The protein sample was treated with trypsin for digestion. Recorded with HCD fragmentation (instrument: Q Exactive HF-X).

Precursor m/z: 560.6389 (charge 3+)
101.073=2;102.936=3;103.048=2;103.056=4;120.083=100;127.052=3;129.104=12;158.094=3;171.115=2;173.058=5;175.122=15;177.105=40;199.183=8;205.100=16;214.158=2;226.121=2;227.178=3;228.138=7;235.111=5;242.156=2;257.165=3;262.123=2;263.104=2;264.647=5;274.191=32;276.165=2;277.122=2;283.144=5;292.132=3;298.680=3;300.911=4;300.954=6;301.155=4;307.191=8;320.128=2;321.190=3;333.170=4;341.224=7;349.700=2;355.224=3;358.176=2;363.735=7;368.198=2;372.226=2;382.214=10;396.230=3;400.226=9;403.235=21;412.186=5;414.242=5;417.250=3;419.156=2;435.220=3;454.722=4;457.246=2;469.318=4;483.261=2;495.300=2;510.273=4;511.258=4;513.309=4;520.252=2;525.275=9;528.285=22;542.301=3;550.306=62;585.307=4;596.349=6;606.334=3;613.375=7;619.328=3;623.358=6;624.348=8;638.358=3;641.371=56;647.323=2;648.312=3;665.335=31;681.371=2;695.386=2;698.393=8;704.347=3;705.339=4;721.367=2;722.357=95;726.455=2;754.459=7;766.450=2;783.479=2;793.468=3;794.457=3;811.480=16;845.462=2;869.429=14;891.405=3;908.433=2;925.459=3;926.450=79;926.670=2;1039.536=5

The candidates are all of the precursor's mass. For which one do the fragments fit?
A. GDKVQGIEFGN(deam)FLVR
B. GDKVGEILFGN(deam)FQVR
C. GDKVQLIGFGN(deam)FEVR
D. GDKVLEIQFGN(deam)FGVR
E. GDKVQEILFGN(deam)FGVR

Option C. Matched b and y ions stand at 10 for A, 7 for B, 19 for C, 7 for D and 7 for E.

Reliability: confident, 99%
Interpreted peaks: 101.073: immonium Q, 120.083: immonium F, 158.094: y(1)-NH3, 171.115: int IG, 173.058: b(2), 175.122: y(1), 177.105: int GF-CO, 199.183: int LI-CO, 205.100: int GF, 227.178: int LI, 228.138: int VQ, 235.111: int N(deam)F-CO, 257.165: y(2)-NH3, 262.123: int GFG, 263.104: int N(deam)F, 264.647: b(5)(2+), 274.191: y(2), 277.122: int FE, 283.144: b(3)-H2O, 301.155: b(3), 320.128: int FGN(deam), 321.190: b(6)(2+), 333.170: y(5)(2+), 341.224: int VQL, 382.214: b(4)-H2O, 400.226: b(4), 403.235: y(3), 435.220: y(7)(2+), 454.722: y(8)-H2O(2+), 469.318: int KVQL, 510.273: b(5)-H2O, 511.258: b(5)-NH3, 528.285: b(5), 550.306: y(4), 613.375: a(6), 623.358: b(6)-H2O, 624.348: b(6)-NH3, 641.371: b(6), 647.323: y(5)-H2O, 648.312: y(5)-NH3, 665.335: y(5), 681.371: y(12)-H2O(2+), 704.347: y(6)-H2O, 722.357: y(6), 754.459: b(7), 783.479: a(8), 793.468: b(8)-H2O, 794.457: b(8)-NH3, 811.480: b(8), 869.429: y(7), 908.433: y(8)-H2O, 926.450: y(8), 1039.536: y(9)